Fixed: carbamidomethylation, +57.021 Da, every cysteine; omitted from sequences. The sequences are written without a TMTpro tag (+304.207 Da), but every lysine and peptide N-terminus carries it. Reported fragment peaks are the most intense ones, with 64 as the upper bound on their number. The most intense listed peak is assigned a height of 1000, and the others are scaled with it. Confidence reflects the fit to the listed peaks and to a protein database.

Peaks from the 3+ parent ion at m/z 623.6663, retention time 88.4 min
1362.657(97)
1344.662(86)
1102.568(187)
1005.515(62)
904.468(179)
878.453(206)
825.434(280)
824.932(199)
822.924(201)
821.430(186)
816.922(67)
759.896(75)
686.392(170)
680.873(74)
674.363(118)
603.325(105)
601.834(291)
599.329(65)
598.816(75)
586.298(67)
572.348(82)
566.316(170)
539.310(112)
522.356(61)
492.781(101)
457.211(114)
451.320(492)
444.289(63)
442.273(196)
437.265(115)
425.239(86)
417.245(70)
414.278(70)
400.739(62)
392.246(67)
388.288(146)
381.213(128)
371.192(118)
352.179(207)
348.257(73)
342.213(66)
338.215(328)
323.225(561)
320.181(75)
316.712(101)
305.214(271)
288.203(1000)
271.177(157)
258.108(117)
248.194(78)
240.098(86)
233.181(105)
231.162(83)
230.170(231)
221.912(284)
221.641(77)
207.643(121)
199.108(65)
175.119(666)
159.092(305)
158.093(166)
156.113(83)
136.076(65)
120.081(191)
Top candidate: RQNPTM[Oxidation]FAWEIR (99%)
Mods: oxidation on M6
Monoisotopic mass: 1867.9688 Da
Share of listed intensity explained: 40%
Bonds covered: 8 of 11
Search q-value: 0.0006
Neutral mass: 1867.977 Da
Labelled peaks:
* 120.081 = imm F
* 158.093 = y1-17
* 159.092 = imm W
* 175.119 = y1
* 231.162 = b1(2+)
* 271.177 = y2-17
* 288.203 = y2
* 305.214 = cleaved tag
* 400.739 = b4(2+)
* 417.245 = y3
* 572.348 = b2-17
* 586.298 = y4-17
* 603.325 = y4
* 674.363 = y5
* 686.392 = b3-17
* 821.430 = y6
* 904.468 = y7-64
* 1005.515 = y8-64
* 1102.568 = y9-64
* 1344.662 = y11-64

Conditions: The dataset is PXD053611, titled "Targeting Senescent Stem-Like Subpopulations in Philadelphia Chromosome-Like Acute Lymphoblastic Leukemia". Organism: Mus musculus. Recorded for this sample: run type: fraction series; material: leukemia cells from xenograft; health: CRLF2-rearranged Ph-like B-cell acute lymphoblastic leukemia; treatment: ruxolitinib in vivo; extract: TiO2 phosphopeptide enrichment; mixed channels: ruxolitinib 0, 3, 7, 28, 56 days in two xenograft models; fraction: 20. The proteins were cleaved with trypsin. Mass spectrometer: Q Exactive HF. Fragmentation method: HCD.